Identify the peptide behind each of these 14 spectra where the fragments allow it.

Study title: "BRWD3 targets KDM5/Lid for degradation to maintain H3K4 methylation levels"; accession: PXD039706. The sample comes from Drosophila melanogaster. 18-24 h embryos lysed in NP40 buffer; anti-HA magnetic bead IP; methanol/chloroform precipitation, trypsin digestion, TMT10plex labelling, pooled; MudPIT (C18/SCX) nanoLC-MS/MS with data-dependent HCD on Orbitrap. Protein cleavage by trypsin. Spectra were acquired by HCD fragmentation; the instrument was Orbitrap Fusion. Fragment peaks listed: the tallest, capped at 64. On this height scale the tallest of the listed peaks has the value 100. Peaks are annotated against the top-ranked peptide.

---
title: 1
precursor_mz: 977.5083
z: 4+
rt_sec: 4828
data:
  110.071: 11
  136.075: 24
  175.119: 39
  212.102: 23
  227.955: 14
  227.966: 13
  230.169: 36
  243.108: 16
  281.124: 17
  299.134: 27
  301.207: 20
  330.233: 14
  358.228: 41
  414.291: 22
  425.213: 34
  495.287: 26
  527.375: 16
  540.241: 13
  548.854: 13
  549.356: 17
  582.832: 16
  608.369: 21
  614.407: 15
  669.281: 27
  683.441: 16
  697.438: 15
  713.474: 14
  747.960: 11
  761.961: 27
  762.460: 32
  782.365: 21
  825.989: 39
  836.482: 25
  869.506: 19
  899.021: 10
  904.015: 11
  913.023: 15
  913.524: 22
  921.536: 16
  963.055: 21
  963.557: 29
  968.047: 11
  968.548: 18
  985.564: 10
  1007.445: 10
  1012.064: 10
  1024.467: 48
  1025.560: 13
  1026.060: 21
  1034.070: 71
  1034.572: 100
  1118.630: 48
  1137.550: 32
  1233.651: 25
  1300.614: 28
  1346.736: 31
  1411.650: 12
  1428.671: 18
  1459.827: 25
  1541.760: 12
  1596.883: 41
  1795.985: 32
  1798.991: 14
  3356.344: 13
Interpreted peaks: y1 +R (175.12), y3 +YS (425.21), y4 +D (540.24), y5 +E (669.28), y6 +L (782.37), y8 +NQ (1024.47), y9 +I (1137.55), y10 +Y (1300.61), y11 +Q (1428.67), y12 +L (1541.76), b1 +[TMT6plex]-A (301.21), b2 +I (414.29), b3 +L (527.38), b4 +S (614.41), b5 +V (713.47), b8(2+) +VQR (548.85), b11(2+) +PSI (697.44), b12(2+) +E (761.96), b13(2+) +Q (825.99), b14(2+) +S (869.51), b15(2+) +S (913.02), b17(2+) +QN (1034.07), y8-NH3 (1007.45), y11-NH3 (1411.65), b15-H2O(2+) (904.02), b16-H2O(2+) (968.05), b17-NH3(2+) (1025.56), int. NP (212.10), int. QN (243.11), int. PNS-H2O (281.12), int. PNS (299.13), immonium Y (136.08), tag ion (230.17), b8(2+) iso1 (549.36), b12(2+) iso1 (762.46), b15(2+) iso1 (913.52), b16-H2O(2+) iso1 (968.55), b17-NH3(2+) iso1 (1026.06), b17(2+) iso1 (1034.57)
Sequences that fit:
* [TMT6plex]-AILSVVQRPSIEQSSQNPNSLQYINQLEDYSR at M+1 [leaning, 65%]
* [TMT6plex]-AILSVVQRPSIEQSSQNPN[Deamidated]SLQYINQLEDYSR [doubtful, 10%]
* [TMT6plex]-AILSVVQRPSIEQSSQN[Deamidated]PNSLQYINQLEDYSR [doubtful, 5%]
Protein match: Titin (sls, Q9I7U4)
Neutral mass: 3906.004 Da (M+1 peak)

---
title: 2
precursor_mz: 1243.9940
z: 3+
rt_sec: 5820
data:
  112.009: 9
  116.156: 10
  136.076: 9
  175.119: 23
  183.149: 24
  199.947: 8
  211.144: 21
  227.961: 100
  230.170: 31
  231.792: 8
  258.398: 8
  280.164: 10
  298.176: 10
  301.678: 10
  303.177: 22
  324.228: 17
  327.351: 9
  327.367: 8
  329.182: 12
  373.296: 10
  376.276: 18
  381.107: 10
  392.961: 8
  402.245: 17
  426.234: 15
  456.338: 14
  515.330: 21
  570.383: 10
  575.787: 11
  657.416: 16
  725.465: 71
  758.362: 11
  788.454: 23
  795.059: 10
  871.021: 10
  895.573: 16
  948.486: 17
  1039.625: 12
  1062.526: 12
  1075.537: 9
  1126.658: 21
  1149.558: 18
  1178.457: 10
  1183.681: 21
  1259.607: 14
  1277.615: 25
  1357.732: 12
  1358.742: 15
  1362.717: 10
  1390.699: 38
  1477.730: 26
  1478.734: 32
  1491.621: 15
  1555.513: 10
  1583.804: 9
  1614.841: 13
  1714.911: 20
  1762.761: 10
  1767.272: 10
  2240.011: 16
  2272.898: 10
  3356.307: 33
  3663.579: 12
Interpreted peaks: y1 +R (175.12), y2 +Q (303.18), y3 +V (402.25), y4 +L (515.33), y6 +PL (725.47), y8 +GL (895.57), y10 +GS (1039.63), y11 +S (1126.66), y12 +G (1183.68), y14 +SS (1357.73), y16 +EQ (1614.84), b2 +[TMT6plex]-LI (456.34), b3 +N (570.38), b4 +S (657.42), b5 +M (788.45), b6 +C[Carbamidomethyl] (948.49), b7 +N (1062.53), b8 +S (1149.56), b9 +Q (1277.62), b10 +L (1390.70), b11 +S (1477.73), b9-H2O (1259.61), int. PL-CO (183.15), int. PL (211.14), int. LSP-H2O (280.16), int. LSP (298.18), int. LPL (324.23), int. SQL (329.18), int. QLSP (426.23), tag ion (230.17), y14 iso1 (1358.74), b11 iso1 (1478.73)
Sequences that fit:
* [TMT6plex]-LINSMC[Carbamidomethyl]NSQLSPLSQLVEQSSGSGSGLPLLVQR at M+1 [confident, 98%]
Chemical formula: C155[13C]4H271N44[15N]O53S2
Calculated mass: 3727.9440 Da
Bond coverage: 21 of 32
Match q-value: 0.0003
Neutral mass: 3728.960 Da (M+1 peak)
Order taken from the database: L1-I2, P12-V17, E18-Q19, G24-S25, G26-L27, P28-L29

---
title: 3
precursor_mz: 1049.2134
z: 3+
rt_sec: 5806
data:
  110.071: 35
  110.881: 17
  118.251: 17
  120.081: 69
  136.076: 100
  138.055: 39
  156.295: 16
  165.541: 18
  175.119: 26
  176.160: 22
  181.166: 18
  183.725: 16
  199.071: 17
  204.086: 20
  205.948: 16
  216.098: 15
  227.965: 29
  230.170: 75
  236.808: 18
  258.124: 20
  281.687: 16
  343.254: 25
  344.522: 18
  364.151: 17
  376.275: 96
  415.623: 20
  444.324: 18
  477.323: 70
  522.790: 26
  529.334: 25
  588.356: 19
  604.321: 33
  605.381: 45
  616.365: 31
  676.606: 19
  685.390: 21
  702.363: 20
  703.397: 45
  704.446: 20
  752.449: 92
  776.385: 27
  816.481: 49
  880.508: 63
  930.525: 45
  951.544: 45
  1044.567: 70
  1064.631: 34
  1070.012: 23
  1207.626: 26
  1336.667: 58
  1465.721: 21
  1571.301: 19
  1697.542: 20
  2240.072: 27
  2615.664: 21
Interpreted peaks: y1 +K[TMT6plex] (376.28), y2 +T (477.32), y3 +Q (605.38), y4 +F (752.45), y5 +Q (880.51), y6 +A (951.54), y7 +L (1064.63), b1 +[TMT6plex]-I (343.25), b2 +W (529.33), b3 +S (616.37), b4 +S (703.40), b5 +L (816.48), b6 +N (930.53), b7 +N (1044.57), b8 +Y (1207.63), b9 +E (1336.67), y3-NH3 (588.36), b4-H2O (685.39), int. QS (216.10), immonium F (120.08), immonium Y (136.08), tag ion (230.17)
Sequences that fit:
* [TMT6plex]-IWSSLNNYEQSELSAELAQFQTK[TMT6plex] at M+1 [confident, 98%]
Chemical formula: C135[13C]8H220N32[15N]2O45
Calculated mass: 3143.6181 Da
Bond coverage: 16 of 22
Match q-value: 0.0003
Protein match: Muscle-specific protein 300 kDa (Msp300, M9MRD1)
Neutral mass: 3144.618 Da (M+1 peak)
Order taken from the database: Q10-E16

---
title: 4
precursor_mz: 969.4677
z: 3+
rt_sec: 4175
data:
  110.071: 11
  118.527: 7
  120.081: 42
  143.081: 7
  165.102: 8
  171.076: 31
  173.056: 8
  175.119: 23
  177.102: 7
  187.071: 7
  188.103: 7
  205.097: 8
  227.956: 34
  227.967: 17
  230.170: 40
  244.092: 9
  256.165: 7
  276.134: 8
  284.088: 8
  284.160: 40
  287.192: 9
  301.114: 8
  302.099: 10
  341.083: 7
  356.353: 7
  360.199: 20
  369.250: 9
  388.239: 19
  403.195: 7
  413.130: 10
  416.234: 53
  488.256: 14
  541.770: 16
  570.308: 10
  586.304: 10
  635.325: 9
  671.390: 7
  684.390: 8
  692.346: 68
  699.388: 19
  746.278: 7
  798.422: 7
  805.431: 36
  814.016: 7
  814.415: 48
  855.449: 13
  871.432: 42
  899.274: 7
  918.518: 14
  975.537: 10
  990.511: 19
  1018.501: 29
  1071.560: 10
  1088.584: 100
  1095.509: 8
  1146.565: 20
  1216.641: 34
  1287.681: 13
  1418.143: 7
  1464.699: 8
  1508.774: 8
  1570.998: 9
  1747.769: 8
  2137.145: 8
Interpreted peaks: y1 +R (175.12), y3 +GQ (360.20), y4 +Q (488.26), y5 +F (635.33), y6 +G (692.35), y7 +I (805.43), y8 +L (918.52), y9 +G (975.54), y10 +P[Oxidation] (1088.58), y12 +GA (1216.64), b1 +[TMT6plex]-G (287.19), b2 +E (416.23), b4 +P[Oxidation]G (586.30), b5 +L (699.39), b6 +D (814.42), b7 +G (871.43), b8 +F (1018.50), b9 +Q (1146.57), b16 (1747.77), y10-NH3 (1071.56), a2 (388.24), a5 (671.39), a8 (990.51), int. P[Oxidation]G-CO (143.08), int. P[Oxidation]G (171.08), int. DG (173.06), int. GF-CO (177.10), int. GE (187.07), int. GF (205.10), int. FQ (276.13), int. EGD-H2O (284.09), int. P[Oxidation]GL (284.16), int. DGGA (301.11), int. EGD (302.10), immonium F (120.08), tag ion (230.17)
Sequences that fit:
* [TMT6plex]-GEP[Oxidation]GLDGFQGEEGDGGAP[Oxidation]GLIGFQGQR [leaning, 70%]
Neutral mass: 2905.381 Da

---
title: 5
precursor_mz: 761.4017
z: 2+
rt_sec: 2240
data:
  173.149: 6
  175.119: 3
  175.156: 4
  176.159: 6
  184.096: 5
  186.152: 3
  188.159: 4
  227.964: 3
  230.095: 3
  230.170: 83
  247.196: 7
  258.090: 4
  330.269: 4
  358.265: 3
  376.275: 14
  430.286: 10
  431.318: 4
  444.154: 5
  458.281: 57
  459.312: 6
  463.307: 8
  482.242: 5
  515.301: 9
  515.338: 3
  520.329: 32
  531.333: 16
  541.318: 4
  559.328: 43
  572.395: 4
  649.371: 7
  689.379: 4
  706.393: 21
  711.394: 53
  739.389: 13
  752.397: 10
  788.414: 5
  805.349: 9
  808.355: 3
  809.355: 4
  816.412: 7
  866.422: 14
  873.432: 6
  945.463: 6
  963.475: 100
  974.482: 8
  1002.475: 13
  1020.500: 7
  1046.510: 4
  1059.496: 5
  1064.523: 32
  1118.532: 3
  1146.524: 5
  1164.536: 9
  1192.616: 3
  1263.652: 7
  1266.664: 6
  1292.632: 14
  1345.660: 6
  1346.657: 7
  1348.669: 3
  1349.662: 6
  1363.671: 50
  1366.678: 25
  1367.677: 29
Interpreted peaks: y1 +K[TMT6plex] (376.28), y2 +S (463.31), y3 +G (520.33), y4 +E (649.37), y5 +G (706.39), y6 +C[Carbamidomethyl] (866.42), y7 +P (963.48), y7(2+) (482.24), y8 +T (1064.52), b1 +[TMT6plex]-K[Succinyl] (458.28), b2 +T (559.33), b4 +PC[Carbamidomethyl] (816.41), b5 +G (873.43), b6 +E (1002.48), b7 +G (1059.50), b8 +S (1146.52), y1-H2O (358.27), y7-H2O (945.46), y8-H2O (1046.51), b2-H2O (541.32), a1 (430.29), a2 (531.33), a4 (788.41), a6 (974.48), a8 (1118.53), parent-H2O(2+) (752.40), int. PC[Carbamidomethyl]-CO (230.10), int. PC[Carbamidomethyl] (258.09), int. PC[Carbamidomethyl]GE (444.15), tag ion (230.17)
Sequences that fit:
* [TMT6plex]-K[Succinyl]TPC[Carbamidomethyl]GEGSK[TMT6plex] [fairly confident, 90%]
Chemical formula: C58[13C]8H110N14[15N]2O22S
Calculated mass: 1520.7910 Da
Precursor error: -1.4 ppm
Bond coverage: 8 of 8
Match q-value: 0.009
Protein match: Small ribosomal subunit protein uS10 (RpS20, P55828)
Neutral mass: 1520.789 Da
Order taken from the database: none

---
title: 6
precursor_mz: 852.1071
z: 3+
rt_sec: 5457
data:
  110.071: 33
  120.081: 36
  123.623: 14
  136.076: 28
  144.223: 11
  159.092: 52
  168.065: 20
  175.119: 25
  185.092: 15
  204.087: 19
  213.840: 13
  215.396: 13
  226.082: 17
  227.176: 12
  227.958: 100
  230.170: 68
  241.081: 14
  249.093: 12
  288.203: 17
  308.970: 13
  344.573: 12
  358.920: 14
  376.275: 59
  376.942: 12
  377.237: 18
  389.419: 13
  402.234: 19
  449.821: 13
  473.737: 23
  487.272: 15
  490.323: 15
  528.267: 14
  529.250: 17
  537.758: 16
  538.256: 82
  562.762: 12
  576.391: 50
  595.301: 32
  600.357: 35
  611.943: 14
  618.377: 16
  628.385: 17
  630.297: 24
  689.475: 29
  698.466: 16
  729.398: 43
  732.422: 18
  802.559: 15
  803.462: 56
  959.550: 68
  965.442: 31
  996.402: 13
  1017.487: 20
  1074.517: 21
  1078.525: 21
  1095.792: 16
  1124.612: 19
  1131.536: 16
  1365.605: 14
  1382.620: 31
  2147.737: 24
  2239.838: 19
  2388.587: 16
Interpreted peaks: y1 +R (175.12), y11 (1382.62), b1 +[TMT6plex]-F (377.24), b2 +L (490.32), b3 +Q (618.38), b4 +N (732.42), b5 +A (803.46), b7 +VG (959.55), y11-NH3 (1365.61), immonium F (120.08), immonium Y (136.08), tag ion (230.17)
Sequences that fit:
* [TMT6plex]-FLQNAVGIVPSPFDC[Carbamidomethyl]YQVNR at M+1 [fairly confident, 85%]
Chemical formula: C113[13C]4H178N29[15N]O32S
Calculated mass: 2552.3049 Da
Bond coverage: 8 of 19
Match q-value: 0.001
Protein match: cystathionine gamma-lyase (Cth, Q7JXZ2)
Neutral mass: 2553.299 Da (M+1 peak)
Order taken from the database: V6-G7, I8-V9, P10-N19

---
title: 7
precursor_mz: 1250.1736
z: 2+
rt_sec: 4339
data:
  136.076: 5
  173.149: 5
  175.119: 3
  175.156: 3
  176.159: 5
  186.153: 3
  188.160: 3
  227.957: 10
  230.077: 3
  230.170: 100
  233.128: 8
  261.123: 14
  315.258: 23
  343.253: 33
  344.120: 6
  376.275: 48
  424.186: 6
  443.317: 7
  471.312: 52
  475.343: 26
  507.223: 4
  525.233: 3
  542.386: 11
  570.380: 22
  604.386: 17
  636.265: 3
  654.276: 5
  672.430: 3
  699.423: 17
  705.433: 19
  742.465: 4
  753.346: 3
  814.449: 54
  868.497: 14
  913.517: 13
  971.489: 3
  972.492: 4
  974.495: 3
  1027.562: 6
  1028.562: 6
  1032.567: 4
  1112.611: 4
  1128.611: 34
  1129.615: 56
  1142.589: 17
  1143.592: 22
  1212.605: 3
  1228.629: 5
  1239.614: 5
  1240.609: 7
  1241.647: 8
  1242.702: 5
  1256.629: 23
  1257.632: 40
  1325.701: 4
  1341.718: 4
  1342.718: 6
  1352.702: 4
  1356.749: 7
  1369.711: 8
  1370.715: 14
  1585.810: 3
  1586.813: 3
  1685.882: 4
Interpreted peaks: y1 +K[TMT6plex] (376.28), y2 +V (475.34), y3 +E (604.39), y4 +T (705.43), y5 +Y (868.50), y7 +PY (1128.61), b1 +[TMT6plex]-I (343.25), b2 +Q (471.31), b3 +V (570.38), b4 +E (699.42), b5 +D (814.45), b6 +V (913.52), b7 +N (1027.56), b8 +D (1142.59), b9 +N (1256.63), b10 +I (1369.71), b9-NH3 (1239.61), a1 (315.26), a2 (443.32), a3 (542.39), a9 (1228.63), a10 (1341.72), int. ND (230.08), int. PY-CO (233.13), int. PY (261.12), int. NDN (344.12), int. PYY (424.19), int. PYYT (525.23), int. PYYTE (654.28), int. PYYTEV (753.35), immonium Y (136.08), tag ion (230.17), b7 iso1 (1028.56), y7 iso1 (1129.62), b8 iso1 (1143.59), b9-NH3 iso1 (1240.61), b9 iso1 (1257.63), a10 iso1 (1342.72), b10 iso1 (1370.72)
Sequences that fit:
* [TMT6plex]-IQVEDVNDNIPYYTEVK[TMT6plex] at M+2 [confident, 98%]
Chemical formula: C107[13C]8H179N23[15N]2O36
Calculated mass: 2496.3154 Da
Bond coverage: 15 of 16
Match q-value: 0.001
Neutral mass: 2498.333 Da (M+2 peak)
Order taken from the database: P11-Y12

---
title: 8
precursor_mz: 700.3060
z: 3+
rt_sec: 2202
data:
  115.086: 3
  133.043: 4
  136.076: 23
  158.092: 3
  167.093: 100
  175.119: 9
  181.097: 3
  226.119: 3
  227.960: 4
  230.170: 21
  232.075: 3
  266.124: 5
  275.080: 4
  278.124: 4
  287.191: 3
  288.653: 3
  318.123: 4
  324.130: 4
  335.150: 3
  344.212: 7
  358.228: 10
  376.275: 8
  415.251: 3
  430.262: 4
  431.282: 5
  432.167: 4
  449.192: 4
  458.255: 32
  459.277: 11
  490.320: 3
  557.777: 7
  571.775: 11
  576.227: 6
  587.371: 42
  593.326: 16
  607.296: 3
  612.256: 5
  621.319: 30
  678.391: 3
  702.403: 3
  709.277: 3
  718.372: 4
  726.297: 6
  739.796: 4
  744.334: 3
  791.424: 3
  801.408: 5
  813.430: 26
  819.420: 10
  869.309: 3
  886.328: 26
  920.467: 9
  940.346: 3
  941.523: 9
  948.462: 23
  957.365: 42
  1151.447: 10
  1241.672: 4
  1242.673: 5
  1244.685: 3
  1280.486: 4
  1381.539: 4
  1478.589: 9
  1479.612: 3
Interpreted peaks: y1 +R (175.12), y2 +C[Carbamidomethyl] (335.15), y3 +N (449.19), y4 +Y (612.26), y5 +N (726.30), y6 +C[Carbamidomethyl] (886.33), y7 +A (957.37), y8 +H[Carbamidomethyl] (1151.45), y8(2+) (576.23), y9 +E (1280.49), y10 +T (1381.54), y11 +P (1478.59), y11(2+) (739.80), b1 +[TMT6plex]-N (344.21), b2 +N (458.26), b3 +Y (621.32), b4 +P (718.37), b5 +T (819.42), b6 +E (948.46), b7(2+) +H[Carbamidomethyl] (571.78), b8(2+) +A (607.30), b10(2+) +C[Carbamidomethyl]N (744.33), y1-NH3 (158.09), y2-NH3 (318.12), y3-NH3 (432.17), y5-NH3 (709.28), y6-NH3 (869.31), y7-NH3 (940.35), b5-H2O (801.41), a2 (430.26), a3 (593.33), a5 (791.42), a6 (920.47), int. AC[Carbamidomethyl] (232.08), int. H[Carbamidomethyl]A (266.12), int. C[Carbamidomethyl]N (275.08), int. EH[Carbamidomethyl] (324.13), immonium C(cam) (133.04), immonium Y (136.08), tag ion (230.17)
Sequences that fit:
* [TMT6plex]-NNYPTEH[Carbamidomethyl]AC[Carbamidomethyl]NYNC[Carbamidomethyl]R [fairly confident, 90%]
Chemical formula: C83[13C]4H128N27[15N]O29S2
Calculated mass: 2097.8948 Da
Precursor error: +0.7 ppm
Bond coverage: 13 of 13
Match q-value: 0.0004
Protein match: Papilin (Ppn, Q868Z9)
Neutral mass: 2097.896 Da
Order taken from the database: none

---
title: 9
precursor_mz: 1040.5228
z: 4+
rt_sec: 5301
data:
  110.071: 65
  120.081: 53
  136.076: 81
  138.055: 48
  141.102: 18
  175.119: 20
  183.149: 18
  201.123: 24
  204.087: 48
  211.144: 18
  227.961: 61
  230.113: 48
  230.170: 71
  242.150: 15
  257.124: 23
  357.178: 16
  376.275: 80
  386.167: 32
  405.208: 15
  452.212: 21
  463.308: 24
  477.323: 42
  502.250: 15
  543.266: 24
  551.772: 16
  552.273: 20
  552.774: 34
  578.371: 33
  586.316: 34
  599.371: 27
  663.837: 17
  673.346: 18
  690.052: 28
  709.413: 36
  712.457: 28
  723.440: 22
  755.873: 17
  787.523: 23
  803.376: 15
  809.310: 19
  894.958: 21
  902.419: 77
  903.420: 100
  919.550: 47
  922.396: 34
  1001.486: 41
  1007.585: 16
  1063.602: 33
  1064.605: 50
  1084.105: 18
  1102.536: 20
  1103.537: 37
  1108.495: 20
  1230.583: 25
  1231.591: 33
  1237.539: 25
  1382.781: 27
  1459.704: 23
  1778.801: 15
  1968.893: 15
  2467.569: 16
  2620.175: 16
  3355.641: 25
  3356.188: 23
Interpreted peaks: y1 +R (175.12), y3 +TE (405.21), y6 +EC[Carbamidomethyl]D (809.31), y7 +L (922.40), y9 +SV (1108.50), y10 +E (1237.54), y14(2+) (803.38), b3 +[TMT6plex]-QLQ (599.37), b4 +I (712.46), b11(2+) (723.44), b16(3+) (690.05), b17(2+) +V (1084.11), immonium H (110.07), tag ion (230.17)
Sequences that fit:
* [TMT6plex]-QLQIPSHISVLHVEQEVVGDDTPAVESVLEC[Carbamidomethyl]DTER at M+1 [leaning, 75%]
* [TMT6plex]-QLQIPSHISVLHVEQ[Deamidated]EVVGDDTPAVESVLEC[Carbamidomethyl]DTER [doubtful, 15%]
Either deamidation, or the instrument picked a heavier isotope.
Neutral mass: 4158.062 Da (M+1 peak)

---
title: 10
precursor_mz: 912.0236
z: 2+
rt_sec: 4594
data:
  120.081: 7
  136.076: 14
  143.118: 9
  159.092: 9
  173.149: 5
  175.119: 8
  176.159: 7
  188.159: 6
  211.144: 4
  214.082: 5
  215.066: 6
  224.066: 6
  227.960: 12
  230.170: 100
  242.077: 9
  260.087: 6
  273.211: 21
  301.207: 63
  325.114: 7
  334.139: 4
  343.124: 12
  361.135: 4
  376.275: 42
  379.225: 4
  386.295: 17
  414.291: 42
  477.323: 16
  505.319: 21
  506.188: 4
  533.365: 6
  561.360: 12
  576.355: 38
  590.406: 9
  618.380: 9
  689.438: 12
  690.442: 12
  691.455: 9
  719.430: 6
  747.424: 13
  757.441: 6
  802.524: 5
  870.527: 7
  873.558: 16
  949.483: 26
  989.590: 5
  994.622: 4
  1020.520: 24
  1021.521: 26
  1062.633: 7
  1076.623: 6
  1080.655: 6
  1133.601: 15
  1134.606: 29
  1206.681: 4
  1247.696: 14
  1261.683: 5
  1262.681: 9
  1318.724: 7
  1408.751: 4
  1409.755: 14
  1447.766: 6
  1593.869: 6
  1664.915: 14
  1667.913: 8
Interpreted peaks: y1 +K[TMT6plex] (376.28), y2 +E (505.32), y3 +A (576.36), y4 +I (689.44), y5 +L (802.52), y6 +A (873.56), y10 (1261.68), y11 +F (1408.75), b1 +[TMT6plex]-A (301.21), b2 +I (414.29), b3 +F (561.36), b4 +G (618.38), b5 +E (747.42), b7 +SD (949.48), b8 +A (1020.52), b9 +L (1133.60), a1 (273.21), a2 (386.30), a3 (533.37), a5 (719.43), int. FGE (334.14), immonium F (120.08), tag ion (230.17), y4 iso1 (690.44), b8 iso1 (1021.52), b9 iso1 (1134.61), y10 iso1 (1262.68), y11 iso1 (1409.76)
Sequences that fit:
* [TMT6plex]-AIFGESDALIAEK[TMT6plex] at M+1 [confident, 99%]
Chemical formula: C77[13C]8H138N16[15N]2O25
Calculated mass: 1821.0290 Da
Bond coverage: 11 of 12
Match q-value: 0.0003
Protein match: Triosephosphate isomerase (Tpi, P29613)
Neutral mass: 1822.033 Da (M+1 peak)
Order taken from the database: S6-D7

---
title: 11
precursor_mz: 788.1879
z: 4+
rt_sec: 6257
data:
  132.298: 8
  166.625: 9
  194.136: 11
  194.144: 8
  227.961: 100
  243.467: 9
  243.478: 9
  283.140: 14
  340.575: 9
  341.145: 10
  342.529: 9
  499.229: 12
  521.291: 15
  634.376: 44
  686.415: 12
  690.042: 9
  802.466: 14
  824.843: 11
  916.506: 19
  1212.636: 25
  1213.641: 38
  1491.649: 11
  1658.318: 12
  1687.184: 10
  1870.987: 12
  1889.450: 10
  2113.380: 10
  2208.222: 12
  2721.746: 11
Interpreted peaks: y6 (686.42), y10 (1212.64), b3 +[TMT6plex]-FSG (521.29), b4 +L (634.38), b6 +PA (802.47), b7 +N (916.51), int. PAN (283.14), int. PEN (341.15), y10 iso1 (1213.64)
Sequences that fit:
* [TMT6plex]-FSGLPANPLLTQQLQVPENWLVEAVR at M+1 [tentative, 50%]
Neutral mass: 3148.722 Da (M+1 peak)

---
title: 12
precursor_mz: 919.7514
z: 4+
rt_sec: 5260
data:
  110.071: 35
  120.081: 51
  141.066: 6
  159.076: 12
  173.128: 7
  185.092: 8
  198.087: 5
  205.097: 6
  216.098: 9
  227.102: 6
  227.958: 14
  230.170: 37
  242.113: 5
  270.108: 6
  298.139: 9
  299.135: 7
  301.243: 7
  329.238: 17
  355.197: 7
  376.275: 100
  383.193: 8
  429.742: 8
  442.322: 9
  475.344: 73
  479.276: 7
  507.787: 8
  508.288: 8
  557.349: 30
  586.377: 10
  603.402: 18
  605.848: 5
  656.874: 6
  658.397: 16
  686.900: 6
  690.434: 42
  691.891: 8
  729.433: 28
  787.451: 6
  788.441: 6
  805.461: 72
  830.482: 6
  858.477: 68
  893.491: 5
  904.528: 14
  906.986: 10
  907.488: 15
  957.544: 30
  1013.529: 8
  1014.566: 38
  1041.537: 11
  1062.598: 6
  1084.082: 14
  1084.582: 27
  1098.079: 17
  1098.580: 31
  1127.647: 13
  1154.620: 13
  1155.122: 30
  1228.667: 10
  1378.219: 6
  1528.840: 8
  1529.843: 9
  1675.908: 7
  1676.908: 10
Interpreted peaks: y1 +K[TMT6plex] (376.28), y2 +V (475.34), y3 +Q (603.40), y4 +S (690.43), y5 +D (805.46), y6 +V (904.53), y8 +GT (1062.60), b1 +[TMT6plex]-V (329.24), b2 +I (442.32), b3 +D (557.35), b4 +T (658.40), b5 +A (729.43), b6 +E (858.48), b7 +V (957.54), b8 +G (1014.57), b9 +L (1127.65), b13 (1528.84), b14 +F (1675.91), b15(2+) +H (906.99), b18(2+) +PDG (1041.54), b19(2+) +L (1098.08), b20(2+) +I (1154.62), y3-NH3 (586.38), y5-H2O (787.45), y5-NH3 (788.44), a1 (301.24), a6 (830.48), int. GT-H2O (141.07), int. GT (159.08), int. SQ-H2O (198.09), int. FG (205.10), int. SQ (216.10), int. PDG (270.11), int. PDGL (383.19), immonium H (110.07), immonium F (120.08), tag ion (230.17), b15(2+) iso1 (907.49), b19(2+) iso1 (1098.58), b20(2+) iso1 (1155.12), b13 iso1 (1529.84), b14 iso1 (1676.91)
Sequences that fit:
* [TMT6plex]-VIDTAEVGLTTAQFHPDGLIFGTGTVDSQVK[TMT6plex] at M+1 [confident, 99%]
Chemical formula: C159[13C]8H266N38[15N]2O52
Calculated mass: 3673.9609 Da
Bond coverage: 22 of 30
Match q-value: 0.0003
Protein match: Pre-mRNA-processing factor 19 (Prp19, Q7KLW9)
Neutral mass: 3674.976 Da (M+1 peak)
Order taken from the database: T10-Q13, P16-G18, F21-T23, G24-T25

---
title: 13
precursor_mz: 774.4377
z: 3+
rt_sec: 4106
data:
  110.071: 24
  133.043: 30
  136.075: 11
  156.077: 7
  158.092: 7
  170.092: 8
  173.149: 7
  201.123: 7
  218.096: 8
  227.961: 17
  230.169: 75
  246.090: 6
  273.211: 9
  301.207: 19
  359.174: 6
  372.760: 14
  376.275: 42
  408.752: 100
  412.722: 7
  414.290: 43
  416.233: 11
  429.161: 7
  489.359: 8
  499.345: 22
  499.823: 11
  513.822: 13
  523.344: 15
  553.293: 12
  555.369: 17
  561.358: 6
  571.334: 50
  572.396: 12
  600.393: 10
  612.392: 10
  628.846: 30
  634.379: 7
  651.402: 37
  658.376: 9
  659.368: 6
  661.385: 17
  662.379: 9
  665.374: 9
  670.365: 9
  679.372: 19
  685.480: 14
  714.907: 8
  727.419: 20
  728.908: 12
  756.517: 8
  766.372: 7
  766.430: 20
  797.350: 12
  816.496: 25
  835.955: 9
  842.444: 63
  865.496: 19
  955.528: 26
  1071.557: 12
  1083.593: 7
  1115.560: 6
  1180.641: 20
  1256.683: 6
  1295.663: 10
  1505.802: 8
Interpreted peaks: y1 +K[TMT6plex] (376.28), y2 +F (523.34), y3 +Q (651.40), y4 +D (766.43), y5 +V (865.50), y8 +DTV (1180.64), y9 +N[Deamidated] (1295.66), y11 +PL (1505.80), b3 +[TMT6plex]-NK[TMT6plex]D (816.50), b3(2+) (408.75), b5(2+) +PL (513.82), b6(2+) +N[Deamidated] (571.33), b7 +D (1256.68), b7(2+) (628.85), b8(2+) +T (679.37), b9(2+) +V (728.91), b11(2+) +VD (835.96), y3-NH3 (634.38), b8-H2O(2+) (670.37), int. TV (201.12), tag ion (230.17)
Sequences that fit:
* [TMT6plex]-NK[TMT6plex]DPLN[Deamidated]DTVVDQFK[TMT6plex] [confident, 99%]
Chemical formula: C95[13C]12H172N21[15N]3O32
Calculated mass: 2320.2883 Da
Precursor error: +1.3 ppm
Bond coverage: 10 of 13
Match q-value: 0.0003
Neutral mass: 2320.291 Da
Order taken from the database: N1-D3, P4-L5

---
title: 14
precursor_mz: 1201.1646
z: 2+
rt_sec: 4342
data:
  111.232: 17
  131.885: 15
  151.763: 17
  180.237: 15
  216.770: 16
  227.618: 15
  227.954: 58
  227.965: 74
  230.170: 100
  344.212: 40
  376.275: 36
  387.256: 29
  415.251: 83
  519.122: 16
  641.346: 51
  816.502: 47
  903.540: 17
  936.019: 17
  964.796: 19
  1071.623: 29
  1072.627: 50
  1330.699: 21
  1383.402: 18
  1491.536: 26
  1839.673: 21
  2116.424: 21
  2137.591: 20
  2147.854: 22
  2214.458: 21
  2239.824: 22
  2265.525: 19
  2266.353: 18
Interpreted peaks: y1 +K[TMT6plex] (376.28), y5 (816.50), y6 +S (903.54), y8 +PA (1071.62), b1 +[TMT6plex]-N (344.21), b2 +A (415.25), b4 +PE (641.35), a2 (387.26), tag ion (230.17), y8 iso1 (1072.63)
Sequences that fit:
* [TMT6plex]-NAPEINANYLPASPLTEK[TMT6plex] at M+1 [fairly confident, 85%]
Chemical formula: C102[13C]8H176N24[15N]2O33
Calculated mass: 2399.3102 Da
Bond coverage: 7 of 17
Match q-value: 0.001
Protein match: Origin recognition complex subunit 1 (Orc1, O16810)
Neutral mass: 2400.315 Da (M+1 peak)
Order taken from the database: P3-E4, I5-L10, P11-A12, P14-E17